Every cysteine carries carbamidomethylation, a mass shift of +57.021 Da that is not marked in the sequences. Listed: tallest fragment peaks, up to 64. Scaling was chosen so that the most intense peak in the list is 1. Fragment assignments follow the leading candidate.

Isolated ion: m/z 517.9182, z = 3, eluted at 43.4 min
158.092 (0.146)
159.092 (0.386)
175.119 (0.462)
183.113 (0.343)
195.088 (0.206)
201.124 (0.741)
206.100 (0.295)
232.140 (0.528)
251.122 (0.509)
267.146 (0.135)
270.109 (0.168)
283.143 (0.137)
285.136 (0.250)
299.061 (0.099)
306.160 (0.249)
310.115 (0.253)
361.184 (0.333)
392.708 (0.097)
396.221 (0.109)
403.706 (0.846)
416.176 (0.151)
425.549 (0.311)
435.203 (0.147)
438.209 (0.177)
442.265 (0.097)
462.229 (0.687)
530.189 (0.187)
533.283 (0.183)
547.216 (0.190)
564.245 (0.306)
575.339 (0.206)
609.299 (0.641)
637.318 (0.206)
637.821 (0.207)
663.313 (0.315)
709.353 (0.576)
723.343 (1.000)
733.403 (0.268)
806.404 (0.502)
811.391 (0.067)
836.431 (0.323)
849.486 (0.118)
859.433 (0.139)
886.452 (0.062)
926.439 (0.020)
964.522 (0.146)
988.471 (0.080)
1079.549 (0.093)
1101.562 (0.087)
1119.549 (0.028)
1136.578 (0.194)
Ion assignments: 175.119 [y1+] | 232.140 [y2+] | 361.184 [y3+] | 462.229 [y4+] | 609.299 [y5+] | 723.343 [y6+] | 836.431 [y7+] | 964.522 [y8+] | 1079.549 [y9+] | 1136.578 [y10+] | 637.318 [y11++] | 416.176 [b3+] | 158.092 [y1-NH3+] | 1119.549 [y10-NH3+] | 811.391 [b7-H2O+] | 251.122 [a2+] | 310.115 [int. HGD] | 438.209 [int. HGDK] | 637.821 [y11++ iso1]
What it could be:
- MFHGDKINFTEGR - 0.99
Mods: none
Formula: C68H102N20O20S
Theoretical neutral mass: 1550.7300 Da
Error: +1.8 ppm
Bonds covered: 11 of 12
Source protein: Glucose-6-phosphate isomerase (LOC106587569, A0A1S3PV75)
Residues: 83-95
Order not shown by the fragments: M1-F2

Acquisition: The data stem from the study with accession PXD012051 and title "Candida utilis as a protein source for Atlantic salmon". Sample organism: Salmo salar. Sample details: material: blood plasma. The protein sample was treated with trypsin for digestion. Mass spectrometer used: Q Exactive.